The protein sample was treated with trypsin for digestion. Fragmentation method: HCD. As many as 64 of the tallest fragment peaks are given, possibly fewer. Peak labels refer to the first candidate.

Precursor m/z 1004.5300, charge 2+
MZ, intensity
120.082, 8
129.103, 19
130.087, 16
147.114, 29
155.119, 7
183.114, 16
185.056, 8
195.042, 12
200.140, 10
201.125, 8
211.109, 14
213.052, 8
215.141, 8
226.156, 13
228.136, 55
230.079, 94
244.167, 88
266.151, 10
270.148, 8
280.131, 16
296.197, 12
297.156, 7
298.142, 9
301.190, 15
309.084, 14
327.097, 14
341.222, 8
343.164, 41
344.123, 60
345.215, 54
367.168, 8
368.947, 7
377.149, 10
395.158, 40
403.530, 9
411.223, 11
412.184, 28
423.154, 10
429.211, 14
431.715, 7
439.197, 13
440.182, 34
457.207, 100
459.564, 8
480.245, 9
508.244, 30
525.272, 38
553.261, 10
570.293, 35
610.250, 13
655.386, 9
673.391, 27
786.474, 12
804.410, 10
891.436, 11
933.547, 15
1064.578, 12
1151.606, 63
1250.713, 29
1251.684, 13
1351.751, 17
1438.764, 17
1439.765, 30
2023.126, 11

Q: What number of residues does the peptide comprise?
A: 18 residues.

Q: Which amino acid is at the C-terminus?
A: Residue: lysine (K).

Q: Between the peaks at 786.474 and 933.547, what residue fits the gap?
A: A gap of 147.073 fits phenylalanine (F), residue mass 147.068.

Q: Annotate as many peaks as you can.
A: y1 +K at 147.114, y2 +P at 244.167, y3 +T at 345.215, y6 +NTL at 673.391, y7 +L at 786.474, y8 +F at 933.547, y9 +M at 1064.578, y10 +S at 1151.606, y12 +TV at 1351.751, y13 +S at 1438.764, b2 +IN at 228.136, b3 +D at 343.164, b4 +N at 457.207, b5 +L at 570.293, y1-H2O at 129.103, y1-NH3 at 130.087, y2-H2O at 226.156, y6-H2O at 655.386, b2-NH3 at 211.109, b4-H2O at 439.197, b4-NH3 at 440.182, b5-NH3 at 553.261, a2 at 200.140, a4 at 429.211, internal LS-H2O at 183.114, internal LS at 201.125, internal TL at 215.141, internal ND at 230.079, internal NDN at 344.123, immonium F at 120.082

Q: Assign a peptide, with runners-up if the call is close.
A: {"INDNLSTVSMFLNTLTPK": "99%"}

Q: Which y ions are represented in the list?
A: y1, y2, y3, y6, y7, y8, y9, y10, y12 and y13.